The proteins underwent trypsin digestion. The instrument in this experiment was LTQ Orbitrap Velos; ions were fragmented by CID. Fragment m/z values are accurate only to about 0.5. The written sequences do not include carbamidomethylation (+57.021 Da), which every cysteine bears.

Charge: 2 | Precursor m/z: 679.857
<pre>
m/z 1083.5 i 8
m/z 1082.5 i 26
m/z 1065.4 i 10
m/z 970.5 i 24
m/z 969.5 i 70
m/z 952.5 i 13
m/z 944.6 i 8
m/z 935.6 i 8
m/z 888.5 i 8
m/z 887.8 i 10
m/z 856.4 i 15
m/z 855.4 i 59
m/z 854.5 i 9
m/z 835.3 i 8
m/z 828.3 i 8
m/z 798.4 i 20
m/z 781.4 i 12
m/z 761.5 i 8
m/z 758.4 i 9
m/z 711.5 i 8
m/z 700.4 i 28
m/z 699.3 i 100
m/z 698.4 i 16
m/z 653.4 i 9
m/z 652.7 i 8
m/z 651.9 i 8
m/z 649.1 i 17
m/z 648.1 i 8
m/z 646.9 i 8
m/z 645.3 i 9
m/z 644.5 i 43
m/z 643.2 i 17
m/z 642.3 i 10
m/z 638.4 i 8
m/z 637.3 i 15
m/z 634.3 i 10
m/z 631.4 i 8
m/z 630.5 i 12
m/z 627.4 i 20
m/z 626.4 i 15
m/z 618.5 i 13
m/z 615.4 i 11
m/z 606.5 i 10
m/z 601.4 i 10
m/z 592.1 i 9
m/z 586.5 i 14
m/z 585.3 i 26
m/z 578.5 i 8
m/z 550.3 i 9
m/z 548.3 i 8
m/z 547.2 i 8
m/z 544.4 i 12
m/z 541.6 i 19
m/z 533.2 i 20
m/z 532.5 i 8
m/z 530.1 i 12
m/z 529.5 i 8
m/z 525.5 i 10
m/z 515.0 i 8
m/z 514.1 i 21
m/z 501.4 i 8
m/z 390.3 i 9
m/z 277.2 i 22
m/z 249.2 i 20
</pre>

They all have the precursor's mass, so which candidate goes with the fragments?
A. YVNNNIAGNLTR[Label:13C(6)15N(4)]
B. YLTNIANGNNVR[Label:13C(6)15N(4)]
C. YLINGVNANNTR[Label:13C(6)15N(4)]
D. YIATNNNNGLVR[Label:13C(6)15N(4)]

Select C (YLINGVNANNTR[Label:13C(6)15N(4)]). Number of matched b and y ions: 1 for A, 3 for B, 10 for C and 3 for D.

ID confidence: very strong, 99%
Peak annotations: 699.3 is y6 | 969.5 is y9 | 855.4 is y8 | 700.4 is y6+i | 1082.5 is y10 | 585.3 is y5 | 970.5 is y9+i | 277.2 is b2 | 514.1 is y4 | 249.2 is a2 | 798.4 is y7 | 643.2 is b6-NH3 | 856.4 is y8+i | 781.4 is y7-NH3 | 544.4 is b5-NH3 | 642.3 is b6-H2O | 390.3 is b3 | 1083.5 is y10+i | 828.3 is b8-NH3 | 515.0 is y4+i